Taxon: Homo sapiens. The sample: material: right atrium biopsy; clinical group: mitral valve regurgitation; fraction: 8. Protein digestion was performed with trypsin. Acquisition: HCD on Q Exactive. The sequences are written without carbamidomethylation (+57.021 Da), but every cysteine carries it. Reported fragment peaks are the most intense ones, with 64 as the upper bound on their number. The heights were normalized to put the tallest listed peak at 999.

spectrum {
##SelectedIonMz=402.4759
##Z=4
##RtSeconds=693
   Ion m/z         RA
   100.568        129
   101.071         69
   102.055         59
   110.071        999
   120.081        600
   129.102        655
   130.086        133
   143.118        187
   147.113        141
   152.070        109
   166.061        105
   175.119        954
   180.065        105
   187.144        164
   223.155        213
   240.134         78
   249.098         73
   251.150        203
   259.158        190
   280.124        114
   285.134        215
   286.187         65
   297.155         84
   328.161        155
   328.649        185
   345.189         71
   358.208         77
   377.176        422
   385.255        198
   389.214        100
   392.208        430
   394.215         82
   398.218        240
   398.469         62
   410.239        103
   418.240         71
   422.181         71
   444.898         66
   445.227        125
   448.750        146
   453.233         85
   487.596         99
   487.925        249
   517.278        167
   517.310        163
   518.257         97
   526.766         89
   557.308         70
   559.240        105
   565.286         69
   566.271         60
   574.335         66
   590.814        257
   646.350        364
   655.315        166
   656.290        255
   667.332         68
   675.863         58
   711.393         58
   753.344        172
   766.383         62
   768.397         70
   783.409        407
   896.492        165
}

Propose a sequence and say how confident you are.
KQGIFHIHEVRDK 99%

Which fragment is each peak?
147.11 = y(1), 418.24 = y(3), 517.31 = y(4), 259.16 = y(4)(2+), 646.35 = y(5), 783.41 = y(6), 392.21 = y(6)(2+), 896.49 = y(7), 448.75 = y(7)(2+), 517.28 = y(8)(2+), 345.19 = y(8)(3+), 590.81 = y(9)(2+), 394.22 = y(9)(3+), 675.86 = y(11)(2+), 574.34 = b(5), 711.39 = b(6), 487.60 = b(12)(3+), 129.10 = y(1)-18, 130.09 = y(1)-17, 766.38 = y(6)-17, 240.13 = b(2)-17, 120.08 = b(2)-18(2+), 297.16 = b(3)-17, 410.24 = b(4)-17, 557.31 = b(5)-17, 286.19 = a(3), 398.22 = parent-17(4+), 223.16 = internal HI-28, 251.15 = internal HI, 285.13 = internal FH, 101.07 = imm. Q, 102.06 = imm. E, 110.07 = imm. H, 398.47 = parent-17(4+)+i

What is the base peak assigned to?
That's imm. H at m/z 110.071, in other words the immonium ion of histidine.

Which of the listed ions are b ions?
b5, b6 and b12.

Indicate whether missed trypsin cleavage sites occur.
The missed-cleavage count is 2, with no cut after K1 and R11.

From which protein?
Acyl-coenzyme A thioesterase 9, mitochondrial (ACOT9, Q9Y305), residues 31 to 43.